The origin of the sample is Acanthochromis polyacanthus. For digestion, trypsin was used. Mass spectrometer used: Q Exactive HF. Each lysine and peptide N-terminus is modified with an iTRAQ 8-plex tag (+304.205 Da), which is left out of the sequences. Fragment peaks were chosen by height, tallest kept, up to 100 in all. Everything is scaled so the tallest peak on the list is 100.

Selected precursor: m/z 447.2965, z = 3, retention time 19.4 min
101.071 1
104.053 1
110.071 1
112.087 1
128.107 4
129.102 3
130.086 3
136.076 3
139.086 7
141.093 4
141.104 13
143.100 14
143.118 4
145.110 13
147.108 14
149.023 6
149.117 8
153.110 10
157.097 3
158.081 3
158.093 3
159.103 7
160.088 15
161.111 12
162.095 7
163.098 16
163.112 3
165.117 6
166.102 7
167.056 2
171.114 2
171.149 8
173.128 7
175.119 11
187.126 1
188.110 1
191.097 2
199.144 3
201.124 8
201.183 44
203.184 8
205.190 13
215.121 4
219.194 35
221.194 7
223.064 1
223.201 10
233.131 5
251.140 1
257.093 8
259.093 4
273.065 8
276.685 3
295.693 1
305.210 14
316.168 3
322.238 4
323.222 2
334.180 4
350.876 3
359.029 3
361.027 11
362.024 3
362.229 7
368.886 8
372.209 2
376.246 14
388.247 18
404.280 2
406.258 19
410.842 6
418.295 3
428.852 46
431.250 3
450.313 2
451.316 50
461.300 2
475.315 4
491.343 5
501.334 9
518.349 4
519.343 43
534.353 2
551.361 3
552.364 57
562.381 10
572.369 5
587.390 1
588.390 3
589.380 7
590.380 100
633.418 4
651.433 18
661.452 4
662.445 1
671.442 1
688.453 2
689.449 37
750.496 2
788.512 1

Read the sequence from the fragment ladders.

The neutral mass calculated from the precursor m/z 447.2965 and charge 3+ is 1338.868 Da.

Series: y; read from: C-terminus; start: water plus a proton (19.018):
y1 451.316: +432.298 = K(+304.21)
y2 552.364: +101.048 = T
y3 651.433: +99.069 = V
y4 750.496: +99.063 = V
Between the last y ion and the whole peptide (MH+): 589.38 = a gap (residues unknown)

b ions, from the N-terminus, starting at a proton (1.007):
b1 406.258: +405.251 = T with the terminal +304.21
b2 519.343: +113.085 = L/I
b3 590.380: +71.037 = A
b4 689.449: +99.069 = V
b5 788.512: +99.063 = V
Remainder from the last b ion to MH+ minus water: 533.35 = maybe K(+304.21) + T; order not shown

Record: peptide TLAVVTK, matched; mass 1338.870 Da, calculated. These steps cannot tell L from I.

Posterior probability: 99%
Labelled peaks:
- 276.685: y_2^2+
- 305.210: whole tag
- 406.258: b_1
- 451.316: y_1
- 491.343: a_2
- 501.334: b_2-18
- 519.343: b_2
- 534.353: y_2-18
- 552.364: y_2
- 562.381: a_3
- 572.369: b_3-18
- 590.380: b_3
- 633.418: y_3-18
- 651.433: y_3
- 661.452: a_4
- 671.442: b_4-18
- 689.449: b_4
- 750.496: y_4
- 788.512: b_5